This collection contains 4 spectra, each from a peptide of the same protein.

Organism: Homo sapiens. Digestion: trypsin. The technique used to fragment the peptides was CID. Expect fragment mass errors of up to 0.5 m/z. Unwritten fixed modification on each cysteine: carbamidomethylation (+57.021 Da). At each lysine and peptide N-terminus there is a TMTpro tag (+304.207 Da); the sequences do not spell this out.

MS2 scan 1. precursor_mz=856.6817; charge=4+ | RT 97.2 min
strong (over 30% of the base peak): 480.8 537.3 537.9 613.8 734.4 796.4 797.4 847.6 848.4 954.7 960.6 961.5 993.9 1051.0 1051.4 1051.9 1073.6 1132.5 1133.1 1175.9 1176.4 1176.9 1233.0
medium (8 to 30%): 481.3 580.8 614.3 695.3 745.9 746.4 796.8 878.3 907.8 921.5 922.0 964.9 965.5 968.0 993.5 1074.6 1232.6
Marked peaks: y9²⁺ at 746.4, y11²⁺ at 878.3, y12²⁺ at 921.5, y13²⁺ at 965.5, y14²⁺ at 993.9, y15²⁺ at 1051.4, y16²⁺ at 1132.5, y17²⁺ at 1175.9, y18²⁺ at 1233.0, b5 at 734.4, b6 at 847.6, b7 at 960.6, b8 at 1073.6, y8²⁺ or y15-H2O³⁺ at 695.3, b6 13C at 848.4, b7 13C at 961.5, b8 13C at 1074.6
ID: LSDGGLLLSYDGSSYTTYM[Oxidation]KEEVDR - 0.99

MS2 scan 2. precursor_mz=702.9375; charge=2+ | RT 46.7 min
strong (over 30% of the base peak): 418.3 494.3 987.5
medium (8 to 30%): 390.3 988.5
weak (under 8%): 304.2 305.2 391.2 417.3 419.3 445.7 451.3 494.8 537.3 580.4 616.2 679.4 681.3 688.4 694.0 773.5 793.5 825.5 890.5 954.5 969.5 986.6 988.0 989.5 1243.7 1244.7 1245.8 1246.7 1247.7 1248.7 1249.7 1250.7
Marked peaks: y1 at 451.3, y2 at 580.4, y3 at 679.4, y4 at 793.5, y6 at 987.5, y6²⁺ at 494.3, b1 at 418.3, b5 at 825.5, b6 at 954.5, a1 at 390.3, b1 13C at 419.3
ID: IPPNVEK - 0.99

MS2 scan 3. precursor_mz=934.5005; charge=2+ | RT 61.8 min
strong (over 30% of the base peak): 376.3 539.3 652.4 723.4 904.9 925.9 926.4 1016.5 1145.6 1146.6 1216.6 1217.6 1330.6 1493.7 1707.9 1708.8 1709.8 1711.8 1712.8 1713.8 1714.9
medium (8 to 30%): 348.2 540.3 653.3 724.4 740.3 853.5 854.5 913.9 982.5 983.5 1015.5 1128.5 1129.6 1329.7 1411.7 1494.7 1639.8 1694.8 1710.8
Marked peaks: y6 at 740.3, y7 at 853.5, y8 at 982.5, y9 at 1145.6, y10 at 1216.6, b1 at 376.3, b3 at 652.4, b4 at 723.4, b6 at 1015.5, b10-NH3 at 1411.7, a1 at 348.2, y4 or b2 at 539.3, y9-NH3 or b7 at 1128.5, y11 or b9 at 1329.7, prec-H2O²⁺ at 925.9, b3 13C at 653.3, b4 13C at 724.4
ID: AYIAYELNSVQHR - 0.99

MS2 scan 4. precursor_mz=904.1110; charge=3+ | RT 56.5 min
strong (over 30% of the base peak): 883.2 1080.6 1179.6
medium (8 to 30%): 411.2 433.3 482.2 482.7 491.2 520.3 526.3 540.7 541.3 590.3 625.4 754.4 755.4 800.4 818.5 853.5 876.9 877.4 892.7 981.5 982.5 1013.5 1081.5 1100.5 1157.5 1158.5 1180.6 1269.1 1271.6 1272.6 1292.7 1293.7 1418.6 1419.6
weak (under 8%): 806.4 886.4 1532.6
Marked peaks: y3 at 411.2, y4 at 526.3, y5 at 625.4, y6 at 754.4, y7 at 853.5, y8 at 1013.5, y9 at 1100.5, y10 at 1157.5, y11 at 1271.6, y12 at 1418.6, b1 at 433.3, b2 at 520.3, b5 at 818.5, b6 at 981.5, b7 at 1080.6, b7²⁺ at 540.7, b8 at 1179.6, b8²⁺ at 590.3, b9 at 1292.7, b12²⁺ at 806.4, b20²⁺ at 1269.1, b5-H2O at 800.4, y6 13C at 755.4, b6 13C at 982.5, b7 13C at 1081.5, y10 13C at 1158.5, b8 13C at 1180.6, y11 13C at 1272.6, b9 13C at 1293.7, y12 13C at 1419.6
ID: QSPNSYVVIM[Oxidation]NGSCVEVDVHR - 0.99

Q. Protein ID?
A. Acetyl-CoA carboxylase 1 (ACACA, Q13085).